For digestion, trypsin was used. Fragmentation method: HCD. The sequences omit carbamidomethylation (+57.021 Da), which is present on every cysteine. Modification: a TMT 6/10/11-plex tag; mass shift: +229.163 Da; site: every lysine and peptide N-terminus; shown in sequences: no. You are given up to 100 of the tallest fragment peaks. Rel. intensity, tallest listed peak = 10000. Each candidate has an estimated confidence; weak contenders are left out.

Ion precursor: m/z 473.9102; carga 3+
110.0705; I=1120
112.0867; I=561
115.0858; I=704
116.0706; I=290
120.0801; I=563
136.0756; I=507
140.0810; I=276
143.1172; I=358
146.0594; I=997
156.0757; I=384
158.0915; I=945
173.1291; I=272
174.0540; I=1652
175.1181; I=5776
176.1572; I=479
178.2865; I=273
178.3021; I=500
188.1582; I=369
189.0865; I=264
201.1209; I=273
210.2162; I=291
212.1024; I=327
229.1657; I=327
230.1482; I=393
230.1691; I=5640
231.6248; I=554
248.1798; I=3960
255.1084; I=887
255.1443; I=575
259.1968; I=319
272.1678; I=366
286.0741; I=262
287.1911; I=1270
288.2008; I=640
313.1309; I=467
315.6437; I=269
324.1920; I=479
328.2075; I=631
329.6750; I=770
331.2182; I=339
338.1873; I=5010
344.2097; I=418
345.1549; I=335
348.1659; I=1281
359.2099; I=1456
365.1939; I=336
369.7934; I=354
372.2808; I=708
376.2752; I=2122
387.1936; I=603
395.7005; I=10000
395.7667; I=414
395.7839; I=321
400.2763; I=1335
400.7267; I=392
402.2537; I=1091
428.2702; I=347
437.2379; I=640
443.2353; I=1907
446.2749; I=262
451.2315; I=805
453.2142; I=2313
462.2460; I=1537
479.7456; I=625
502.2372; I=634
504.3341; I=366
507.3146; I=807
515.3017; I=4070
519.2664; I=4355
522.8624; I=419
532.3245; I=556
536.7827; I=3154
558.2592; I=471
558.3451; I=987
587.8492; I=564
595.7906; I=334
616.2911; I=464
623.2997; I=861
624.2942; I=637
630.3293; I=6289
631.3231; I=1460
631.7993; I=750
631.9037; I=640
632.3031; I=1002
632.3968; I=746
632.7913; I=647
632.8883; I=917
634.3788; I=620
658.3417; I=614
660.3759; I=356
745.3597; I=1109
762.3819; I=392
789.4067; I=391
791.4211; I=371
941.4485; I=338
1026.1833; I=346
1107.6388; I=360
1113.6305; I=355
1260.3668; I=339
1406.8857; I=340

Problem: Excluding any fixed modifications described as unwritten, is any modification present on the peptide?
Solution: Yes - oxidation to kynurenine on W9.

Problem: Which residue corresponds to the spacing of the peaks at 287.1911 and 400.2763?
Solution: Taking the difference yields 113.0852, in agreement with leucine or isoleucine (L/I), residue mass 113.0841.

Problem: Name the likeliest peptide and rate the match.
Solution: GLDDDRGPW(kyn)R
Conf.: 0.90

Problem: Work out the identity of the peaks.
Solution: {"R-NH3 immonium": 112.09, "y1-NH3": 158.09, "y1": 175.12, "whole tag": 230.17, "y3++": 231.62, "a1": 259.20, "b1": 287.19, "y5-NH3++": 329.68, "y5++": 338.19, "GPW(kyn) internal": 345.15, "y2-NH3": 348.17, "y2": 365.19, "a2": 372.28, "y6++": 395.70, "b2": 400.28, "b6++": 451.23, "y7++": 453.21, "y3": 462.25, "b7++": 479.75, "y4-NH3": 502.24, "b3": 515.30, "y4": 519.27, "y9-H2O++": 558.26, "b9++": 623.30, "b4": 630.33, "y5-NH3": 658.34, "b5": 745.36, "b7-NH3": 941.45}

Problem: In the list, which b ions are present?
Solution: b1, b2, b3, b4, b5, b6, b7 and b9.